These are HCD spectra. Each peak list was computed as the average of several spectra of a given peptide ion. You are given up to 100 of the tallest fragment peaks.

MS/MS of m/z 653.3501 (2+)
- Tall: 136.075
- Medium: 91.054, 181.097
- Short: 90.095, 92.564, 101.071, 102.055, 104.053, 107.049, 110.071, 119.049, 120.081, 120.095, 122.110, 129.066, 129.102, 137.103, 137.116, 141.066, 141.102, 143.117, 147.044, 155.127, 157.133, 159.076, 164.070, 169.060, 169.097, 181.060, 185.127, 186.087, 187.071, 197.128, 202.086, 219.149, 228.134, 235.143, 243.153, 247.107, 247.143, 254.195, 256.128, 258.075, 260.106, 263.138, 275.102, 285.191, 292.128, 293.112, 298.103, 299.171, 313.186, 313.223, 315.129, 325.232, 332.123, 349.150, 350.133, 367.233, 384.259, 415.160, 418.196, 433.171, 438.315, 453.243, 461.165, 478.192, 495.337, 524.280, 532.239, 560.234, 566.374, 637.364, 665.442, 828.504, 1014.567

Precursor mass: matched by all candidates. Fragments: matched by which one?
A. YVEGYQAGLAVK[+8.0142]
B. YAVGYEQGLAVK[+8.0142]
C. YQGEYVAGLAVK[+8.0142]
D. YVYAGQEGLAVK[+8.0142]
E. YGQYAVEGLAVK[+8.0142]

YQGEYVAGLAVK[+8.0142], choice C. How many b and y ions match? 7 for A, 5 for B, 12 for C, 6 for D and 6 for E.

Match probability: 0.99
Labelled peaks:
101.071: Imm-Q
102.055: Imm-E
129.066: internal AG
136.075: Imm-Y
137.116: y1-H2O+
155.127: y1+
157.133: internal LA-CO
159.076: internal GE-CO
169.060: internal GE-H2O
185.127: internal LA
186.087: internal QG
187.071: internal GE
228.134: internal VAG
235.143: internal YV-CO
254.195: y2+
263.138: internal YV
275.102: b2-NH3+
292.128: b2+
293.112: internal EY
313.186: internal AGLA
315.129: internal QGE
325.232: y3+
332.123: b3-NH3+
349.150: b3+
350.133: internal GEY
438.315: y4+
461.165: b4-NH3+
478.192: b4+
495.337: y5+
566.374: y6+
665.442: y7+
828.504: y8+
1014.567: y10+